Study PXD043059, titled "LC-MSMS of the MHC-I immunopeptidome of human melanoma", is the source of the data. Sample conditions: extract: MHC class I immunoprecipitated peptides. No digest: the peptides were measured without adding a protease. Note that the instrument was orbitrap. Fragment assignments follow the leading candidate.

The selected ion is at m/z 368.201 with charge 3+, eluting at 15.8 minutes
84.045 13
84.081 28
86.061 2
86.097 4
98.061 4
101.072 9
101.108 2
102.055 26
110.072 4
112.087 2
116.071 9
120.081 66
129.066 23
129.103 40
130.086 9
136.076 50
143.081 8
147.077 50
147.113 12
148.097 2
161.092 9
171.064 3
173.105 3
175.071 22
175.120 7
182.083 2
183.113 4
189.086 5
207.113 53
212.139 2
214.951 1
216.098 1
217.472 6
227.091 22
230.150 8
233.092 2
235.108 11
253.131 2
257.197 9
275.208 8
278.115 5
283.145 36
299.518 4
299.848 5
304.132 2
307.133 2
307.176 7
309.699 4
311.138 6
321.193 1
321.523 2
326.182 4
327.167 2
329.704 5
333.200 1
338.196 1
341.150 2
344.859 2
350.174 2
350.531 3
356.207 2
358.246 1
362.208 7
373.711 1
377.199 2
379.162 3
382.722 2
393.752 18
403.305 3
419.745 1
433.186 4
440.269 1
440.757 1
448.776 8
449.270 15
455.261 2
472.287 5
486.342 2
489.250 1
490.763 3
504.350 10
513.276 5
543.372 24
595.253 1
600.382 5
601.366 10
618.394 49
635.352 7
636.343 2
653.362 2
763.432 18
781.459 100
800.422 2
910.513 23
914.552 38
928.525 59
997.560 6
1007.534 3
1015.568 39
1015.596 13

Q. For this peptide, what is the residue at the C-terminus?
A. K = lysine.

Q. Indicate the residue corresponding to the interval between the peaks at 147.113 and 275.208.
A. Delta = 128.095; match: lysine (K) (residue mass 128.095).

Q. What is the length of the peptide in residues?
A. Residues: 9.

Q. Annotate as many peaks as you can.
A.
mz,ion
84.081,imm K-NH3
101.108,imm K
120.081,imm F
129.103,y1-H2O
130.086,y1-NH3
136.076,imm Y
147.077,a2
147.113,y1
175.071,b2
207.113,int SF-CO
212.139,int TK-H2O
216.098,int NT
230.150,int TK
235.108,int SF
257.197,y2-H2O
275.208,y2
278.115,int YN
283.145,int FY-CO
304.132,b3-H2O
309.699,y5++
311.138,int FY
358.246,int TKK
379.162,int YNT
382.722,y6-NH3++
403.305,y3
472.287,int NTKK
486.342,y4-H2O
504.350,y4
600.382,y5-H2O
601.366,y5-NH3
618.394,y5
781.459,y6
910.513,y7-H2O
928.525,y7
1015.568,y8

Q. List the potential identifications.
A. SSFYNTKKK
Certainty: 99%

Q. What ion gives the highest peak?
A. That peak, m/z 781.459, is y6: the last 6 residues (YNTKKK), charge 1+.

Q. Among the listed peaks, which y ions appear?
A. y1, y2, y3, y4, y5, y6, y7 and y8.